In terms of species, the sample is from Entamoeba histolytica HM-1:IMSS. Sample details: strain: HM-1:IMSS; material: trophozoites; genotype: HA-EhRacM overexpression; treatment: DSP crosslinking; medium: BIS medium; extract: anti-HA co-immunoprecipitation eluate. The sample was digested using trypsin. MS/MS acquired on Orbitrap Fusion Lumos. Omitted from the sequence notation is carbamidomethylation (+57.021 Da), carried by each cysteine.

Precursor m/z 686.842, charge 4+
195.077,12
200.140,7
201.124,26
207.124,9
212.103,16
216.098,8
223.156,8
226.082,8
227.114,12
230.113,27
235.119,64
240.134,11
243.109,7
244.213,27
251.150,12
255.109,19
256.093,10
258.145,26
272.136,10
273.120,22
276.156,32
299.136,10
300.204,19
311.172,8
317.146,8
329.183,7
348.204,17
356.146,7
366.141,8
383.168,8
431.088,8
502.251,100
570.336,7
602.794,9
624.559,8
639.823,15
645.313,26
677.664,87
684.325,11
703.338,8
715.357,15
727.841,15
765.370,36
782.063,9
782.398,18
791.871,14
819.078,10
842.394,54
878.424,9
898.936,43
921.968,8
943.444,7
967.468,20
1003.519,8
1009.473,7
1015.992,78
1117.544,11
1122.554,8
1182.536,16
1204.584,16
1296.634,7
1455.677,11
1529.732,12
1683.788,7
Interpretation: GNTQSIIPHITQSYSTGSVRDPEEK [0.99]
Intensity explained: 75%
Bond coverage: 14 of 24
Protein: Ubiquitin-activating enzyme, putative (EHI_020270, C4M7T9)
Protein's organism: Entamoeba histolytica
Fragment matches:
y2+: 276.156
y4+: 502.251
y10+: 1117.544
y11+: 1204.584
y11++: 602.794
y12++: 684.325
y13++: 727.841
y14++: 791.871
y15+: 1683.788
y15++: 842.394
y16++: 898.936
y17++: 967.468
y17+++: 645.313
y18++: 1015.992
y18+++: 677.664
y19+++: 715.357
y21+++: 782.063
b3+: 273.120
y2-H2O+: 258.145
b3-H2O+: 255.109
b3-NH3+: 256.093
b4-H2O+: 383.168
internal SI: 201.124
internal PH-CO: 207.124
internal TQ-H2O: 212.103
internal NT: 216.098
internal HI-CO: 223.156
internal TQ: 230.113
internal PH: 235.119
internal HI: 251.150
internal RD: 272.136
internal TQS-H2O: 299.136
internal QSI-H2O: 311.172
internal TQS: 317.146
internal QSI: 329.183
internal IPH: 348.204
internal PEE: 356.146
y21+++ M+1: 782.398